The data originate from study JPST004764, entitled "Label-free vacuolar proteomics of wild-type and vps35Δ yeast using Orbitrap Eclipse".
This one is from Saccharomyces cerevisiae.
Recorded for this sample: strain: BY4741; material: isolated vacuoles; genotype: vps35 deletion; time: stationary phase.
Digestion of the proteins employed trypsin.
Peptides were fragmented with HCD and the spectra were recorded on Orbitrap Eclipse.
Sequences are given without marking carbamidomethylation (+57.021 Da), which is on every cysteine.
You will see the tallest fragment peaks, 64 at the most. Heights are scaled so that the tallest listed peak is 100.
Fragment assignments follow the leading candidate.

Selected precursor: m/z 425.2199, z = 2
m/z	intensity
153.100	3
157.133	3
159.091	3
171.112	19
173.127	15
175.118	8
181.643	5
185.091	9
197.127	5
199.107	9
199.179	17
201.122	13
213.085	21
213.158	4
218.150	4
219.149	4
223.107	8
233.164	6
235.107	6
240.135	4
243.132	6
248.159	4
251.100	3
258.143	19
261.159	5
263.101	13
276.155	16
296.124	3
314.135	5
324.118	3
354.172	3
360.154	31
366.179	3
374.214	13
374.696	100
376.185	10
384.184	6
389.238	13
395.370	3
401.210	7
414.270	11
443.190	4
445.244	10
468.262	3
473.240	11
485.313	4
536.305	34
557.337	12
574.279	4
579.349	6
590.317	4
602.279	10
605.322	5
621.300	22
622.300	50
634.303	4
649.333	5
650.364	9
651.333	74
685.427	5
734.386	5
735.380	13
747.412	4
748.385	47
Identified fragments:
171.112 → a2
185.091 → PD-CO internal
199.107 → b2
213.085 → PD internal
233.164 → FL-CO internal
235.107 → DF-CO internal
243.132 → LE internal
258.143 → y2-H2O
261.159 → FL internal
263.101 → DF internal
276.155 → y2
296.124 → b3-H2O
314.135 → b3
360.154 → PDF internal
366.179 → y6-NH3(2+)
374.696 → y6(2+)
376.185 → DFL internal
389.238 → y3
443.190 → b4-H2O
473.240 → PDFL internal
536.305 → y4
574.279 → b5
602.279 → PDFLE internal
634.303 → y5-NH3
651.333 → y5
748.385 → y6
Assignment: TPDFLEK
Confidence: 0.99
Alternative assignments: none in contention
Modifications: none
Precursor error: -3.2 ppm
Share of listed intensity explained: 61%
Bonds covered: 5 of 6
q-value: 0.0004
Protein: Ino eighty subunit 3 (IES3, Q12345)
Protein positions: 28-34
Organism: Saccharomyces cerevisiae
Stretches of unproven order: E6-K7